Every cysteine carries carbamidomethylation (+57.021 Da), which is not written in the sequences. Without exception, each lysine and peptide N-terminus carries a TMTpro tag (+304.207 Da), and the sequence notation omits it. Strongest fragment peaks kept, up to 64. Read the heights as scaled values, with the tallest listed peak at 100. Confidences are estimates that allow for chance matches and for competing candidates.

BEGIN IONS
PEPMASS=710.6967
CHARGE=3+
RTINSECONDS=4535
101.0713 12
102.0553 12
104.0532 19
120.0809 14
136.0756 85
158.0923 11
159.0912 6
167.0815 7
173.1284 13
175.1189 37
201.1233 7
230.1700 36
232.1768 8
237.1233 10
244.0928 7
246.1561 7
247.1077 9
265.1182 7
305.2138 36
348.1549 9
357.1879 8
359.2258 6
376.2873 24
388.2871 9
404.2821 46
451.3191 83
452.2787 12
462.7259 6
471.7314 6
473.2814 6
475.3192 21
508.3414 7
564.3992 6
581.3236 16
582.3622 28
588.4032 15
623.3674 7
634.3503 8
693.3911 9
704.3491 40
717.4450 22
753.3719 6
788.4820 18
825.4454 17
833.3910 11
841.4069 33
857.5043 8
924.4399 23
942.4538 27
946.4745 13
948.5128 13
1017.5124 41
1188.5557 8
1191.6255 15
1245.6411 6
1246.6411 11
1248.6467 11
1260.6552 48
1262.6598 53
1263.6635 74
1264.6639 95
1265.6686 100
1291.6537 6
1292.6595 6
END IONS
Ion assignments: y1+ +K (451.3191), y2+ +M (582.3622), y4+ +DQ (825.4454), b1+ +F (452.2787), b2+ +E (581.3236), b4+ +EM (841.4069), b5+ +T (942.4538), y3-NH3+ (693.3911), b5-H2O+ (924.4399), b7-H2O+ (1188.5557), Imm-Q (101.0713), Imm-E (102.0553), Imm-M (104.0532), Imm-F (120.0809), Imm-Y (136.0756), cleaved tag (305.2138)
Peptide: FEEMTYTVDQMK (confidence 0.99)
Mods: only the fixed ones | Formula: C82[13C]14H150N16[15N]4O29S2 | Monoisotopic mass: 2129.0670 Da | Cleavages seen: 7 of 11 | Measured neutral mass: 2129.068 Da | Order taken from the database: E3-M4, Y6-V8, D9-Q10
Probable second peptide in the scan: VALEACVQAR, 2+, precursor 710.90. Ions: y1+ (175.1189), y2+ (246.1561), y4+ (473.2814), b2+ (475.3192), b3+ (588.4032), y6+ (704.3491), b4+ (717.4450), b5+ (788.4820), y7+ (833.3910), y8+ (946.4745), b6+ (948.5128), y9+ (1017.5124)

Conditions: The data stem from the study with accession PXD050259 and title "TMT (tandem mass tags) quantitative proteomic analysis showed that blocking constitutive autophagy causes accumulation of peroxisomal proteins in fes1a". Source organism: Arabidopsis thaliana. Sample conditions: material: seedlings; medium: MS solid medium. Cleaved with trypsin. Mass spectrometer: Q Exactive HF. Fragmentation method: HCD.